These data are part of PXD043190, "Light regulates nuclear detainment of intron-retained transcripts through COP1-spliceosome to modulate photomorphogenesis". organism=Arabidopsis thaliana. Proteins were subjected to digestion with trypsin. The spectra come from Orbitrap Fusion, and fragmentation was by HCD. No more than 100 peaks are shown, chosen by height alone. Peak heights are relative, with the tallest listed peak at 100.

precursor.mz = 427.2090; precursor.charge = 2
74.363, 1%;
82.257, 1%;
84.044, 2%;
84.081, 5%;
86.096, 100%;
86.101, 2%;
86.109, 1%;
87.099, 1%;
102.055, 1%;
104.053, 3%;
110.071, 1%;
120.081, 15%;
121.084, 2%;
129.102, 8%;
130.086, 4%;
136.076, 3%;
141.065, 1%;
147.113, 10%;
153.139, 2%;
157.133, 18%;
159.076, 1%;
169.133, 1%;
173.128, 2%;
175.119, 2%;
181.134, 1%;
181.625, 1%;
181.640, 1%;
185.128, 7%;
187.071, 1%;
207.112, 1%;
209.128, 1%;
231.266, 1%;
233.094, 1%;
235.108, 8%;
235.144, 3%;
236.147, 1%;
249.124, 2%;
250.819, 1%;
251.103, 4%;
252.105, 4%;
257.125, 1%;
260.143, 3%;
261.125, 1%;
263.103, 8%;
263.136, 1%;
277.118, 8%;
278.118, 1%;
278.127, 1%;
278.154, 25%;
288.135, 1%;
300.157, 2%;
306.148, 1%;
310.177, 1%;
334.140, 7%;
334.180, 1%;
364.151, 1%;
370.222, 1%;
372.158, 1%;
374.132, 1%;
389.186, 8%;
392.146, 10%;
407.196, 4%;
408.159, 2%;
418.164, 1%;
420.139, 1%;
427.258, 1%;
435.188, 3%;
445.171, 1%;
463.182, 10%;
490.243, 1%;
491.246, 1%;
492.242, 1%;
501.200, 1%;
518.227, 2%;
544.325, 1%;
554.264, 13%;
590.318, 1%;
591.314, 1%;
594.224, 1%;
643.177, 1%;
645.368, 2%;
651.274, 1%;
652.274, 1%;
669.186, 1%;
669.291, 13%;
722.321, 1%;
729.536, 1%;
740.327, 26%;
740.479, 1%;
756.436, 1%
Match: IADFEMK
Certainty: almost certain, 99%
PTMs: none; Molecular formula: C38H60N8O12S; Explained intensity: 84%; Cleavages seen: 6 of 6; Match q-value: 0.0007; Measured neutral mass: 852.403 Da
Interpreted peaks:
mz,ion
84.044,imm(E-H2O)
84.081,imm(K-NH3)
86.096,imm(L/I)
87.099,imm(L/I) iso1
102.055,imm(E)
104.053,imm(M)
120.081,imm(F)
121.084,imm(F) iso1
129.102,y1-H2O+
130.086,y1-NH3+
147.113,y1+
157.133,a2+
159.076,internal AD-CO
185.128,b2+
187.071,internal AD
235.108,internal DF-CO
249.124,internal FE-CO
260.143,y2-H2O+
261.125,y2-NH3+
263.103,internal DF
277.118,internal FE
278.154,y2+
300.157,b3+
334.140,internal ADF
374.132,internal DFE-H2O
389.186,y3-H2O+
392.146,internal DFE
407.196,y3+
408.159,internal FEM
463.182,internal ADFE
554.264,y4+
651.274,y5-H2O+
652.274,y5-H2O+ iso1
669.291,y5+
722.321,y6-H2O+
740.327,y6+